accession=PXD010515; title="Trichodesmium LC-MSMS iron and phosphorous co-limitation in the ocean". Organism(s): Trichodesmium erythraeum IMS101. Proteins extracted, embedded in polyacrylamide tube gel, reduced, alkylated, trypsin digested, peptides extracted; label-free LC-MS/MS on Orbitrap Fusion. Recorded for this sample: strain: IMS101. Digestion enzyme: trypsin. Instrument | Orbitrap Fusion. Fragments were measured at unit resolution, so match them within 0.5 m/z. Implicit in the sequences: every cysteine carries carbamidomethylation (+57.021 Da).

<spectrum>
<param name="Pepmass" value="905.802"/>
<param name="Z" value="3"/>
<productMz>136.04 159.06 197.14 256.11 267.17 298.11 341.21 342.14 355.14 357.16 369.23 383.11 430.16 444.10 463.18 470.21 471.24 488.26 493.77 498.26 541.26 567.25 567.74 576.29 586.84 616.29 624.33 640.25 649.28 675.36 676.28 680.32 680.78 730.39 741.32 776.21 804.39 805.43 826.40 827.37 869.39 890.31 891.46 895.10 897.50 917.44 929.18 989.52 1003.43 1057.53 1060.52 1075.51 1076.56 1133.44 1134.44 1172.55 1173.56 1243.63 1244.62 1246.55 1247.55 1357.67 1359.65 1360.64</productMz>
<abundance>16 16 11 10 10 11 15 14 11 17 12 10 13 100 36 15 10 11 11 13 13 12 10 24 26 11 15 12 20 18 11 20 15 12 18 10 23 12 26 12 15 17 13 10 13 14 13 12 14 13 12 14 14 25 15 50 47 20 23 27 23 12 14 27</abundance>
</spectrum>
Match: KVEPEDQCFLLIAPSAIEVAQTEK - 0.99
Modifications: only the fixed ones | Bond coverage: 14 of 23 | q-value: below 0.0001 | Organism: Trichodesmium erythraeum | Neutral mass: 2714.384 Da | Order not shown by the fragments: K1-V2, P4-Q7, S15-A16, A20-K24
Identified fragments: [(576.29, "y5"), (675.36, "y6"), (804.39, "y7"), (917.44, "y8"), (1075.51, "y10"), (1172.55, "y11"), (586.84, "y11^2"), (1243.63, "y12"), (1244.62, "y22^2"), (357.16, "b3"), (826.40, "b7"), (493.77, "b8^2"), (1133.44, "b9"), (567.25, "b9^2"), (1246.55, "b10"), (1359.65, "b11"), (488.26, "y4-NH3"), (1057.53, "y10-H2O"), (680.32, "b6-H2O or b11^2"), (805.43, "y7 13C"), (827.37, "b7 13C"), (1134.44, "b9 13C"), (1173.56, "y11 13C"), (1247.55, "b10 13C")]